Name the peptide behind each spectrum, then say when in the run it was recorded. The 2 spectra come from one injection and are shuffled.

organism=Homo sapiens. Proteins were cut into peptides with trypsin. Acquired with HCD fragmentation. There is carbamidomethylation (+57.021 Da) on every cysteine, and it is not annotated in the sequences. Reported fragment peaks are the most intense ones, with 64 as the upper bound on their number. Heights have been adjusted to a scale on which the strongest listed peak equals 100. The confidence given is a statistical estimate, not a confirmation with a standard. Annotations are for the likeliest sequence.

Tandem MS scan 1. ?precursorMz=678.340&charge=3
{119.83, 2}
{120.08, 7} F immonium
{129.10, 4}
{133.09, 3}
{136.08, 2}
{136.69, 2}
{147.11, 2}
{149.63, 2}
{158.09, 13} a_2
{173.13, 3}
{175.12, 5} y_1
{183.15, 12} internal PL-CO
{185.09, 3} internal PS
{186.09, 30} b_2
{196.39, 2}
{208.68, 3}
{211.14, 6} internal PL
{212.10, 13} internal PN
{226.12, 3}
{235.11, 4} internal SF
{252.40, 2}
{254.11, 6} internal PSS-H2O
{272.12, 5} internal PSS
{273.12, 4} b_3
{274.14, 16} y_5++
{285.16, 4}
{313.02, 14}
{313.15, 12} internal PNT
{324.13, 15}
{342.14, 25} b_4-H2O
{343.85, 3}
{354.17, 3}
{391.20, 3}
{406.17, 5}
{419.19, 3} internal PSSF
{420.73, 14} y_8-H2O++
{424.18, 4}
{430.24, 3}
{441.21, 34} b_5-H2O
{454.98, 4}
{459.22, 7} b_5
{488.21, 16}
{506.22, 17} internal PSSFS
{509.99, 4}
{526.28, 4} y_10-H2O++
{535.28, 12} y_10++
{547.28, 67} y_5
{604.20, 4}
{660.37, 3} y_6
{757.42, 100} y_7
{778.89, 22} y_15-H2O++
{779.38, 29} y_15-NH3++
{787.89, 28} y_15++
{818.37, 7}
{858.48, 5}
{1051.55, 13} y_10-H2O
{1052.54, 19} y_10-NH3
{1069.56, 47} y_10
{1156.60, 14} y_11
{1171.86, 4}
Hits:
1) NASSVPSSFSPNTPLPSTSR (confidence 0.90)
RT: 40.9 min

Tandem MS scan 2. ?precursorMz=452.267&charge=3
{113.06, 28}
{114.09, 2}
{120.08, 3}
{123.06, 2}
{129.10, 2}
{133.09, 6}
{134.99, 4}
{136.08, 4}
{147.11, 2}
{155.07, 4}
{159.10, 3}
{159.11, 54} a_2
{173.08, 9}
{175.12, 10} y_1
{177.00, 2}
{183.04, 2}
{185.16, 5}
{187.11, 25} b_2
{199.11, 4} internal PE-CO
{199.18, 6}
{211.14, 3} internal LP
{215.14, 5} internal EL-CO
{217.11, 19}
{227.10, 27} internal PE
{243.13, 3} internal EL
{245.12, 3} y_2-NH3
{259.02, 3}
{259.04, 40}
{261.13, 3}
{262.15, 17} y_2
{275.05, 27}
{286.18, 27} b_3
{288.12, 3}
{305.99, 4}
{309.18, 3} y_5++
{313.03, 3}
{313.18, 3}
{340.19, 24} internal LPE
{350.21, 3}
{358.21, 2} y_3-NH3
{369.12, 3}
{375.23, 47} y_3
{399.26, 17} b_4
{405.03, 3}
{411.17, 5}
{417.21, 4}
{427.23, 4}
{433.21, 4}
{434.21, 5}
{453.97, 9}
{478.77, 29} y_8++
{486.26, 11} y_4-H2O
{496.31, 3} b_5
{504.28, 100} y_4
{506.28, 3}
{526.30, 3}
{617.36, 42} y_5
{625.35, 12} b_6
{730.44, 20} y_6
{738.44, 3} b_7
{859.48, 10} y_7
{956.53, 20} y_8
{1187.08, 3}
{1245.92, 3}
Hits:
1) SVVLPELIELSR (confidence 0.99)
RT: 58.7 min